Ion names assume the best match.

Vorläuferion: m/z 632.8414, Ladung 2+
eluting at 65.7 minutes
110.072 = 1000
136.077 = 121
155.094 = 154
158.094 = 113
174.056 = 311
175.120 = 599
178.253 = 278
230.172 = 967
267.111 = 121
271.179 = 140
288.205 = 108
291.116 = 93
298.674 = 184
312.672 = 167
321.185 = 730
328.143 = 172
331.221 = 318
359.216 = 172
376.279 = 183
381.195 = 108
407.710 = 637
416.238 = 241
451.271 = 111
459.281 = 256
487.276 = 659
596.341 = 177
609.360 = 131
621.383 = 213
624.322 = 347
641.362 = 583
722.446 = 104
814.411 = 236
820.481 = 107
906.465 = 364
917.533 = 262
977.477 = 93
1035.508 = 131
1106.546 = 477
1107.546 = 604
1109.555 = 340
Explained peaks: 175.120: y1 +R, 288.205: y2 +L, 451.271: y3 +Y, 906.465: y7, 359.216: b1 +[+229.1629]-E, 416.238: b2 +G, 487.276: b3 +A, 312.672: b4^2+ +H, 814.411: b5 +W[+3.9949], 407.710: b5^2+, 977.477: b6 +Y, 158.094: y1-NH3, 271.179: y2-NH3, 381.195: y5-NH3^2+, 331.221: a1, 459.281: a3, 624.322: precursor-NH3^2+, 328.143: int(HW[+3.9949]), 110.072: imm. H, 136.077: imm. Y, 230.172: cleaved tag
Interpretation: [+229.1629]-EGAHW[+3.9949]YLR 0.90
Intensity explained: 57% | Cleavages seen: 7 of 7 | Residues whose order the peaks leave open: none

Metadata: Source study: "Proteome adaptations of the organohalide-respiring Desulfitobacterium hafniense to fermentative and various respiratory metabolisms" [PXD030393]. This one is from Desulfitobacterium hafniense DCB-2. Sample details: strain: DCB-2; material: cells; extract: OFF-Gel peptide fraction; fraction: 09. The proteins had been digested by trypsin. How were the spectra acquired? On Orbitrap Fusion Lumos, using HCD.